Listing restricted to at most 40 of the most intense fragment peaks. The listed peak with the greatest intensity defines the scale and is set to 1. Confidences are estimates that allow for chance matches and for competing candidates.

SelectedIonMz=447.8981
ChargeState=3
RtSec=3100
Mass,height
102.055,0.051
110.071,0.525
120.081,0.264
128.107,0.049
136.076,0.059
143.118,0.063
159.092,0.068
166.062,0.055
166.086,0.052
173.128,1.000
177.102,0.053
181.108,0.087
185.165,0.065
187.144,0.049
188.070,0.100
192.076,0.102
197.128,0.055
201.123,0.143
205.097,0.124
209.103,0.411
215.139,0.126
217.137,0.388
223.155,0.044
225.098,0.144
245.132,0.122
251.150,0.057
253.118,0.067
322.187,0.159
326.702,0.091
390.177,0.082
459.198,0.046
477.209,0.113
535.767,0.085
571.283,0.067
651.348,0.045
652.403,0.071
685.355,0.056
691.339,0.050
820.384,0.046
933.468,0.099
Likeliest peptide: SLAHLETLSHSF
P(correct): 0.99
Calculated monoisotopic mass: 1340.6725 Da | Precursor mass error: +0.0 ppm | Explained intensity: 73% | Cleavages seen: 9 of 11 | From protein: NBAS subunit of NRZ tethering complex (NBAS, A2RRP1) | Species: Homo sapiens | Precursor neutral mass: 1340.672 Da | Order not fixed by the main ion series: S1-L2, T7-L8
Ion assignments: 102.06 (immonium E), 110.07 (immonium H), 120.08 (immonium F), 166.09 (y1), 173.13 (a2), 181.11 (AH-CO internal), 187.14 (TL-CO internal), 197.13 (TL-H2O internal), 201.12 (b2), 209.10 (AH internal), 215.14 (TL internal), 223.16 (HL-CO internal), 225.10 (SH internal), 251.15 (HL internal), 253.12 (y2), 322.19 (LAH internal), 390.18 (y3), 459.20 (y4-H2O), 477.21 (y4), 535.77 (y9²⁺), 571.28 (y10²⁺), 651.35 (b6), 691.34 (y6), 820.38 (y7), 933.47 (y8)

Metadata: The sample derives from Homo sapiens. Dynamic SILAC proteomics measured protein degradation rates in quiescent human primary fibroblasts that were wild type, ATG5 knockout or ATG7 knockout. Cells were labeled with heavy arginine and lysine for 0 to 6 days to compare basal autophagic flux between genotypes. The sample: strain: HCA2-hTert; material: primary fibroblasts; genotype: ATG5 knockout; treatment: heavy SILAC labeling (13C6 Arg, 13C6 Lys); time: 4 days of labeling; medium: SILAC MEM with 15% dialyzed FBS; setting: confluent quiescent culture; fraction: 5. The experiment used HCD for fragmentation.